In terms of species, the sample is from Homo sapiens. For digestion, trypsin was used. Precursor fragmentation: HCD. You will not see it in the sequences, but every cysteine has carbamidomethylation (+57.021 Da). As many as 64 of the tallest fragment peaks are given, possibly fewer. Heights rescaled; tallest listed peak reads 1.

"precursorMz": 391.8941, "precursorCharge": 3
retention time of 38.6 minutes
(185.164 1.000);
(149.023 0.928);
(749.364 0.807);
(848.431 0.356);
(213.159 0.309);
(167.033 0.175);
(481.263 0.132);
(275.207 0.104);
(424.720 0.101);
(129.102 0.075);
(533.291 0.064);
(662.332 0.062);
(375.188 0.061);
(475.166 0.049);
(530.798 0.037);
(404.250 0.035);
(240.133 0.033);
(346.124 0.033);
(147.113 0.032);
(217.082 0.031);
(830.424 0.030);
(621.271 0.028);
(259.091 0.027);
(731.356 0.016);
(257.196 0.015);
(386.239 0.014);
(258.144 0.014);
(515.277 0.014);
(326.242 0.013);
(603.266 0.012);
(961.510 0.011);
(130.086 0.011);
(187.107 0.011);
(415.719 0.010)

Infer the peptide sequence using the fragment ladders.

Given a precursor m/z of 391.8941 and a charge of 3+, the neutral mass equals 1172.660 Da.

y series read C-terminus first; origin at water plus a proton (19.018):
y1 147.113: +128.095 = K
y2 275.207: +128.094 = K
y3 404.250: +129.043 = E
y4 533.291: +129.041 = E
y5 662.332: +129.041 = E
y6 749.364: +87.032 = S
y7 848.431: +99.067 = V
y8 961.510: +113.079 = L/I
Beyond the last y ion, up to the whole peptide (MH+): 212.16 = a gap that could be L/I + V

Here is the b series, read from the N-terminus and starting from a proton (1.007):
b2 213.159: +212.152 = a gap that could be L/I + V
b3 326.242: +113.083 = L/I

These singly charged ions give only part of the sequence: [212.152]LVSEEEKK. L = Leu or Ile.

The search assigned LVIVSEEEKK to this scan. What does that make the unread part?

212.152 Da is LV, whose residues add up to 212.152.
Total: 1172.665 Da calculated, 1172.660 Da from the precursor.

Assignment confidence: near certain
Ion assignments:
129.102  y1-H2O
130.086  y1-NH3
147.113  y1
185.164  a2
187.107  int. VS
213.159  b2
217.082  int. SE
257.196  y2-H2O
258.144  y4-H2O++
259.091  int. EE
275.207  y2
326.242  b3
346.124  int. SEE
375.188  y6++
386.239  y3-H2O
404.250  y3
415.719  y7-H2O++
424.720  y7++
475.166  int. SEEE
481.263  y8++
515.277  y4-H2O
530.798  y9++
533.291  y4
662.332  y5
731.356  y6-H2O
749.364  y6
830.424  y7-H2O
848.431  y7
961.510  y8